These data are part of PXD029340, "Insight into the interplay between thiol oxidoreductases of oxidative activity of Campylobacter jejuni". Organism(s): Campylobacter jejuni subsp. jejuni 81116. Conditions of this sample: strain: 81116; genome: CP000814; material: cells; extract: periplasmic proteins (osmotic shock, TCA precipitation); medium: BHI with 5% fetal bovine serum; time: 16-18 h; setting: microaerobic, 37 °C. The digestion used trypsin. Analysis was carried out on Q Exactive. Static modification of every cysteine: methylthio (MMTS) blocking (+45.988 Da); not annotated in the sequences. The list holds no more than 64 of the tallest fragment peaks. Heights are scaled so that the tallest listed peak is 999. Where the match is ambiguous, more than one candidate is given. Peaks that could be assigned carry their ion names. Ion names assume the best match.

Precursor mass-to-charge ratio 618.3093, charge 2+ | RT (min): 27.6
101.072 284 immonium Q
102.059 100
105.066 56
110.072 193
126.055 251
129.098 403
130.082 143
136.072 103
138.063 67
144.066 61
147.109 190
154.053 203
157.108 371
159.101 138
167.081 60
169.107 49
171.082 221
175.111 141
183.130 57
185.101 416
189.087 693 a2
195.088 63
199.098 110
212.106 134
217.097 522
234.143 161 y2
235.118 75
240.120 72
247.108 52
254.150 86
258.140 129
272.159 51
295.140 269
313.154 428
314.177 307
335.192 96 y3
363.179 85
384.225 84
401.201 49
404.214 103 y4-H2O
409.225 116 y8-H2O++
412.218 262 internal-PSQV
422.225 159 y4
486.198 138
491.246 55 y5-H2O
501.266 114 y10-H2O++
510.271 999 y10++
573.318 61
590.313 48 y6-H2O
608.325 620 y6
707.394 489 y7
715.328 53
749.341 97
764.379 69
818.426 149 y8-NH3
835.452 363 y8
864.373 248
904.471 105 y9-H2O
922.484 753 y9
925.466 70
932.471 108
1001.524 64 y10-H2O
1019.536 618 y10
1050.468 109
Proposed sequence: SEPSQVVSSTSK - 99%
Modified residues: none
Elemental formula: C50H86N14O22
Theoretical neutral mass: 1234.6041 Da
Cleavages seen: 8 of 11
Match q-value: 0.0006
Order not fixed by the main ion series: S1-E2, V7-S8, S11-K12